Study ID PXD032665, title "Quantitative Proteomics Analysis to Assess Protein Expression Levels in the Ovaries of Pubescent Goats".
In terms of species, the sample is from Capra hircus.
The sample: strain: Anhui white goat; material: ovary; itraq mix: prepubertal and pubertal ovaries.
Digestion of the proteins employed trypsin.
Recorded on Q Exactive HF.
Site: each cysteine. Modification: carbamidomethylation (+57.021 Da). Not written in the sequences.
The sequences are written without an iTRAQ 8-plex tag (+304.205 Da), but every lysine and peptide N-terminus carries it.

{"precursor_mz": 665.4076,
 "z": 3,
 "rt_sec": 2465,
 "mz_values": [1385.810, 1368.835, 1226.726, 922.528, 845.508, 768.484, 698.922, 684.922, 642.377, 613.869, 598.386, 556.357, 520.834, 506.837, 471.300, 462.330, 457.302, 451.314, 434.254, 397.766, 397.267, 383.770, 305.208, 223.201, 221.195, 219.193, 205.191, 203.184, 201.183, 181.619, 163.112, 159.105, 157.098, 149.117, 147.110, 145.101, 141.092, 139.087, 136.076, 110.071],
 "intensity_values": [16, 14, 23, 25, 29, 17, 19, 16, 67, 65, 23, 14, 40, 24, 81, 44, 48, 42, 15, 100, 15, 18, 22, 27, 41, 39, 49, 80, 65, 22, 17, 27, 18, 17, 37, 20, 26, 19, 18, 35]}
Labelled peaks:
ion	m/z
whole tag	305.21
y1	451.31
b4^2	556.36
y2	598.39
b5^2	613.87
b6^2	642.38
b7^2	698.92
y4	768.48
b5	1226.73
Candidate sequences:
- KINFDGLFK	near certain, 99%
Modifications: only the fixed ones | Formula: C73[13C]21H152N21[15N]3O22 | Theoretical neutral mass: 1993.2129 Da | Share of listed intensity explained: 22% | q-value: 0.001 | Organism: Capra hircus | Precursor neutral mass: 1993.201 Da | Stretches of unproven order: K1-F4